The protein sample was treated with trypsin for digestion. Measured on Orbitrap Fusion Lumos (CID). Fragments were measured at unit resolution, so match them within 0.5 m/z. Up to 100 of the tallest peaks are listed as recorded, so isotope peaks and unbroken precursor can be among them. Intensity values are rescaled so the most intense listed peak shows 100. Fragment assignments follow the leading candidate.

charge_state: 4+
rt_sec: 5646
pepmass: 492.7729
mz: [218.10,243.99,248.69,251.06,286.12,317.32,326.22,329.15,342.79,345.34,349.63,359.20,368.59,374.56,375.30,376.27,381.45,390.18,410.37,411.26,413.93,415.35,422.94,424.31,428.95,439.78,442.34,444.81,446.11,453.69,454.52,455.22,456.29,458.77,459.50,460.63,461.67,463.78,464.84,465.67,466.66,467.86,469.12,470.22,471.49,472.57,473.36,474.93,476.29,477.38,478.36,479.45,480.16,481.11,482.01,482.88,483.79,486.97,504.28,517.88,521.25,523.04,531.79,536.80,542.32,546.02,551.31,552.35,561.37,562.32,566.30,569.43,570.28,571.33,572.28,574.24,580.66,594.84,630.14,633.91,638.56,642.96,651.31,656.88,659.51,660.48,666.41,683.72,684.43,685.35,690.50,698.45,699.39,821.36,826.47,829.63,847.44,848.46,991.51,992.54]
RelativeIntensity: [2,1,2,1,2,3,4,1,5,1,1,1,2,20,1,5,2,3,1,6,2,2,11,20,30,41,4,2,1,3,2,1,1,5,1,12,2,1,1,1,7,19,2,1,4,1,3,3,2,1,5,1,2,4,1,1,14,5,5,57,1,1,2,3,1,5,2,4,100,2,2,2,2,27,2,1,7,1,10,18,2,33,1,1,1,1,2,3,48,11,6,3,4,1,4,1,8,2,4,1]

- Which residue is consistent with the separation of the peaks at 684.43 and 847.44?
  The step is 163.01; tyrosine (Y) has residue mass 163.06 and matches it.

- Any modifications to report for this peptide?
  Yes, the peptide carries a TMT 6/10/11-plex tag on the N-terminus.

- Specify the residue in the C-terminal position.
  R (arginine).

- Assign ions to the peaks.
  439.78 is y(8)(2+), 517.88 is y(10)(2+) +GV, 561.37 is y(11)(2+) +S, 374.56 is y(11)(3+), 642.96 is y(12)(2+) +Y, 428.95 is y(12)(3+), 699.39 is y(13)(2+) +L, 442.34 is b(2) +(+229.16)-VL, 571.33 is b(3) +E, 684.43 is b(4) +L, 847.44 is b(5) +Y, 467.86 is b(6)(2+) +S, 991.51 is b(7) +G, 633.91 is y(12)-H2O(2+), 422.94 is y(12)-H2O(3+), 460.63 is y(13)-H2O(3+), 666.41 is b(4)-H2O, 424.31 is b(2)-H2O or b(5)(2+), 572.28 is b(3)+i, 685.35 is b(4)+i, 848.46 is b(5)+i, 992.54 is b(7)+i

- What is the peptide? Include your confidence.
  {"(+229.16)-VLELYSGVGGMHHALR": "99%"}

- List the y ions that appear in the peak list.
  y8, y10, y11, y12 and y13.

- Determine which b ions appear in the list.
  b2, b3, b4, b5, b6 and b7.

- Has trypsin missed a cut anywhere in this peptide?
  No, none.

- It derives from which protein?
  tRNA (cytosine(38)-C(5))-methyltransferase (TRDMT1, O14717), residues 6 to 21.